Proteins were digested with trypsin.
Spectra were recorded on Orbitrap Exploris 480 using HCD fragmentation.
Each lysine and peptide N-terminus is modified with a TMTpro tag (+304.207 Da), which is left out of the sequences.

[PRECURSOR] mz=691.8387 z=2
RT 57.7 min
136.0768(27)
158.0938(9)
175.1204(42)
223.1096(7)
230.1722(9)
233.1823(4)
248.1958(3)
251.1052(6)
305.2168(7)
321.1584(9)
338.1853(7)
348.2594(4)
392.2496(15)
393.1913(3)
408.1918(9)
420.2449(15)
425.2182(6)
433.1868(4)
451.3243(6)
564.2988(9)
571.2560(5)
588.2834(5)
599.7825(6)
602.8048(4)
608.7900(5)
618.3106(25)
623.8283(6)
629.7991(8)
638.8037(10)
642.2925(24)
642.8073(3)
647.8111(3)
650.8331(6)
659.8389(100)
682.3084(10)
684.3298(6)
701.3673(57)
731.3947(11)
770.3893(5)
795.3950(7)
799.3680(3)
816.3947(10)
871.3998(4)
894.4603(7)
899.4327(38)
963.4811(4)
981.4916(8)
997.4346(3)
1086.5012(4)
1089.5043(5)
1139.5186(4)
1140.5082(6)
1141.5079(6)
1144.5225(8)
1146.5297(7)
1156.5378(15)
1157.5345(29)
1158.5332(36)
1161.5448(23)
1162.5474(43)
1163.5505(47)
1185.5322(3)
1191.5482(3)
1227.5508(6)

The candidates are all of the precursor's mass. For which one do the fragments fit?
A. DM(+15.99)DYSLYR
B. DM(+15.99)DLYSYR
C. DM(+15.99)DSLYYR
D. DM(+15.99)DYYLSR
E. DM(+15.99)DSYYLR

Answer: B (DM(+15.99)DLYSYR). Matched b and y fragment ions: 6 for A, 9 for B, 6 for C, 5 for D and 5 for E.

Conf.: high, 99%
Fragment assignments:
659.8389 → prec-CH4SO²⁺
701.3673 → y5
175.1204 → y1
899.4327 → y7-CH4SO
136.0768 → Imm-Y
618.3106 → b3-CH4SO
420.2449 → b1
392.2496 → a1
731.3947 → b4-CH4SO
816.3947 → y6
682.3084 → b3
158.0938 → y1-NH3
321.1584 → y2-NH3
408.1918 → y3-NH3
981.4916 → b6-CH4SO
894.4603 → b5-CH4SO
305.2168 → tag ion
795.3950 → b4
338.1853 → y2
425.2182 → y3
588.2834 → y4
571.2560 → y4-NH3
799.3680 → y6-NH3